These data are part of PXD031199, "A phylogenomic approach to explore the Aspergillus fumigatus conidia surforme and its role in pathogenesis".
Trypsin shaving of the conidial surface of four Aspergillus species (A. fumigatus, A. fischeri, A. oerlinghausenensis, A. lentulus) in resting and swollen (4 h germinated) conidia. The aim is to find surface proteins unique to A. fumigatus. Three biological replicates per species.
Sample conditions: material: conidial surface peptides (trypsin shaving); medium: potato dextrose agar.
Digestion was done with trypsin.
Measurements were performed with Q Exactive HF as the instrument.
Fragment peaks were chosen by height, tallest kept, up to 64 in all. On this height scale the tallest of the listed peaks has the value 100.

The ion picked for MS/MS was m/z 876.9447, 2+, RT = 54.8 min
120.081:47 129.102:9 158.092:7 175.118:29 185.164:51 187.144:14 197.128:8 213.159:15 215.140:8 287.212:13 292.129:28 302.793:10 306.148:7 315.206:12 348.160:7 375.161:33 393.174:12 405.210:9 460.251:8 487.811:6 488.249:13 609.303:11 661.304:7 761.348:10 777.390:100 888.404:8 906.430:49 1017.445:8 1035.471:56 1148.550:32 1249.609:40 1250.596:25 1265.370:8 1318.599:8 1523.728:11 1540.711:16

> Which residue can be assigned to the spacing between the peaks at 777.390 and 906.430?
Difference 129.040, in line with glutamate (E) (residue mass 129.043).

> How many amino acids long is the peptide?
16 residues.

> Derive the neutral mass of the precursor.
By the relation M = (m/z − 1.00728) × 2, M is 1751.875 Da.

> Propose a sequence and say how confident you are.
LVSGFTIEEPASFAER (very high, 99%)

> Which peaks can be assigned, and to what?
mz,ion
120.081,F immonium
158.092,y1-NH3+
175.118,y1+
185.164,a2+
187.144,internal TI-CO
197.128,internal TI-H2O
213.159,b2+
215.140,internal TI
292.129,internal SGF
393.174,internal SGFT
609.303,y5+
777.390,y7+
888.404,y8-H2O+
906.430,y8+
1017.445,y9-H2O+
1035.471,y9+
1148.550,y10+
1249.609,y11+
1523.728,y14-NH3+
1540.711,y14+